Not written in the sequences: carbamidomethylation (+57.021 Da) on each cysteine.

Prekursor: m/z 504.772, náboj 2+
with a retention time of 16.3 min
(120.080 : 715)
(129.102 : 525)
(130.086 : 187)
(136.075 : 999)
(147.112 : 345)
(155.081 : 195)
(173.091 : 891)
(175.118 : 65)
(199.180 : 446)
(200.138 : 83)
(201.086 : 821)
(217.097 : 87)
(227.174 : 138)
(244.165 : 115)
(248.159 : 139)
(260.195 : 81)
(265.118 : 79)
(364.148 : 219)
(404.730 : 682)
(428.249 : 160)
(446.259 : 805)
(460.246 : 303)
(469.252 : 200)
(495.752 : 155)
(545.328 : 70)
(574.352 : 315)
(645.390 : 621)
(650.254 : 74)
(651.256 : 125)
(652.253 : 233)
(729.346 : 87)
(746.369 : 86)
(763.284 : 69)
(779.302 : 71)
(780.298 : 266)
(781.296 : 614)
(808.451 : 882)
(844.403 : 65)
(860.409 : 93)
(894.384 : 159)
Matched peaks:
| m/z | ion |
|---|---|
| 136.075 | immonium Y |
| 173.091 | a2 |
| 808.451 | y7 |
| 201.086 | b2 |
| 446.259 | y4 |
| 404.730 | y7 2+ |
| 645.390 | y6 |
| 129.102 | y1-H2O |
| 147.112 | y1 |
| 574.352 | y5 |
| 460.246 | y8-H2O 2+ |
| 364.148 | b3 |
| 469.252 | y8 2+ |
| 130.086 | y1-NH3 |
| 428.249 | y4-H2O |
| 248.159 | y2 |
| 200.138 | int(AK) |
Best hit: AEYAKPTTK, probability 99%
Modifications: none
Formula: C45H73N11O15
Matched intensity: 67%
Cleavages seen: 7 of 8
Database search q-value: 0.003
Protein match: Malate dehydrogenase, cytoplasmic (mdh-1, Q9UAV5)
Location: 117-125
Order taken from the database: P6-T7

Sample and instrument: Sample organism: Caenorhabditis elegans. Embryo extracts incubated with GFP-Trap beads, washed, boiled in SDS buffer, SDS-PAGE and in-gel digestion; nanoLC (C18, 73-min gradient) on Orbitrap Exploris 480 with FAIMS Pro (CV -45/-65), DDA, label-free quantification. Proteolysis: trypsin. Mass spectrometer: Orbitrap Exploris 480. Fragmentation method: HCD.